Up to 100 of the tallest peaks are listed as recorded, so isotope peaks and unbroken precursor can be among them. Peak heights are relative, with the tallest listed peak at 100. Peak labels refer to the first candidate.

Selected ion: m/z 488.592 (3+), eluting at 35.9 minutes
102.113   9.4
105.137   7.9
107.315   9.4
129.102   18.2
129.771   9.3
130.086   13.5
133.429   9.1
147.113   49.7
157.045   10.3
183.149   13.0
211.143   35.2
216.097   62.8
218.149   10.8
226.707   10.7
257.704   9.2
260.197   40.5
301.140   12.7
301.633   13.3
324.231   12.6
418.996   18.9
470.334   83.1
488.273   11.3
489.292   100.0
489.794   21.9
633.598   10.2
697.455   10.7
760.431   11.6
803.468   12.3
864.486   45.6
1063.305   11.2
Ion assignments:
147.113 y1 +K
260.197 y2 +L
470.334 y4 +PI
697.455 y6 +NI
216.097 b2 +TN
129.102 y1-H2O
130.086 y1-NH3
183.149 int IP-CO
211.143 int IP
Likeliest peptide: TNLGSM(+15.99)M(+15.99)NIPILK [high, 90%]
PTMs: oxidation on M6 and oxidation on M7
Calculated monoisotopic mass: 1462.7524 Da
Matched intensity: 47%
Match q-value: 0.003
Precursor neutral mass: 1462.754 Da
Residues whose order the peaks leave open: T1-N2, L3-M7, N8-I9, P10-I11

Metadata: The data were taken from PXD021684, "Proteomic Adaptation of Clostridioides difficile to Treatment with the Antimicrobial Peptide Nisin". Organism(s): Clostridioides difficile 630. Conditions of this sample: strain: 630Δerm; genotype: wild type; material: cells; medium: brain heart infusion; treatment: none (control, before nisin); time: 0 min; extract: membrane fraction; method: Q Exactive, top10 DDA. The peptides come from proteins digested with trypsin. Fragment ions were generated by HCD.